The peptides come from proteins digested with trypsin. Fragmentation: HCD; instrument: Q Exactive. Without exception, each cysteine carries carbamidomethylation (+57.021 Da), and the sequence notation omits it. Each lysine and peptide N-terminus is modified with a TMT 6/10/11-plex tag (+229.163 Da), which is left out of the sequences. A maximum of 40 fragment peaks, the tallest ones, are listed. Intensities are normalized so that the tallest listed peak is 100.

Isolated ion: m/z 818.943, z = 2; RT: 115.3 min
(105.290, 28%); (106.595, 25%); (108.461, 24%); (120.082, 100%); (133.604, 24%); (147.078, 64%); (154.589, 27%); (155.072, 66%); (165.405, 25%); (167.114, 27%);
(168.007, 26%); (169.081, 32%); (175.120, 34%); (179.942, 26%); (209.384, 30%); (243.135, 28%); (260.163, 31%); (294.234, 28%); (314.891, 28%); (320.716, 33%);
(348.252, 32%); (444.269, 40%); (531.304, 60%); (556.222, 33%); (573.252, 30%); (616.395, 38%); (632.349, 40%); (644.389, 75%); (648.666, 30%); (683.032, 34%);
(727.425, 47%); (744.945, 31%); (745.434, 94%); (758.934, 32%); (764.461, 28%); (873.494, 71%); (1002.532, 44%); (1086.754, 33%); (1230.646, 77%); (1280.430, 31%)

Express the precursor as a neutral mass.
1635.871 Da. Working: subtract the proton mass 1.00728 from the m/z, then multiply by 2.

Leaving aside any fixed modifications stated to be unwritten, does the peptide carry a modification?
No, none.

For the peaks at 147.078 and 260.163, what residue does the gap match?
Subtraction gives 113.085, which matches the residue mass of leucine or isoleucine (L/I) (113.084).

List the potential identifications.
VDSLTQEIDFLQ - 99%

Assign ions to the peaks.
120.082 immonium F, 147.078 y1, 243.135 y2-NH3, 260.163 y2, 444.269 b2, 531.304 b3, 616.395 a4, 644.389 b4, 727.425 b5-H2O, 745.434 b5, 873.494 b6, 1002.532 b7, 1230.646 b9

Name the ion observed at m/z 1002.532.
m/z 1002.532 = b7; the first 7 residues (VDSLTQE), charge 1+.

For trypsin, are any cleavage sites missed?
Missed cleavages: none.

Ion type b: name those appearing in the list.
b2, b3, b4, b5, b6, b7 and b9.